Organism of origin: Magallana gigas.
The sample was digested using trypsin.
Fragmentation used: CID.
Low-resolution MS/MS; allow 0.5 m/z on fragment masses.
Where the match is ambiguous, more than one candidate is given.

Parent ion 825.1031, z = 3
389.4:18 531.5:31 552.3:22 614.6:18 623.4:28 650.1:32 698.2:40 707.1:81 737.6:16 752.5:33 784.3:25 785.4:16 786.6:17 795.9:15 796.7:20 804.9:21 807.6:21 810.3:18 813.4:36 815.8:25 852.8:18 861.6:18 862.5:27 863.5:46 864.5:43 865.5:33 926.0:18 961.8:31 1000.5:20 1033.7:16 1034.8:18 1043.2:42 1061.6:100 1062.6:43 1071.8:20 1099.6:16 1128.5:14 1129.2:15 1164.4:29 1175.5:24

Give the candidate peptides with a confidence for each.
KATTLEDQIVQANPVLEAYGNAK - 99%

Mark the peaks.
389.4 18 y4
531.5 31 y10++
552.3 22 y5
614.6 18 b11++
623.4 28 y6
650.1 32 b12++
698.2 40 none
707.1 81 b13++
737.6 16 y14++
752.5 33 y7
784.3 25 none
785.4 16 none
786.6 17 none
795.9 15 none
796.7 20 none
804.9 21 b15++
807.6 21 none
810.3 18 none
813.4 36 none
815.8 25 none
852.8 18 none
861.6 18 b16++
862.5 27 none
863.5 46 none
864.5 43 none
865.5 33 y8
926.0 18 b17++
961.8 31 b18++
1000.5 20 b9
1033.7 16 none
1034.8 18 none
1043.2 42 b19++
1061.6 100 y10
1062.6 43 y10 iso1
1071.8 20 b20++
1099.6 16 b10
1128.5 14 none
1129.2 15 none
1164.4 29 b22++ or y22-H2O++
1175.5 24 y11

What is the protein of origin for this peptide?
Myosin heavy chain, striated muscle (CGI_10025109, K1QRU8), residues 257 to 279.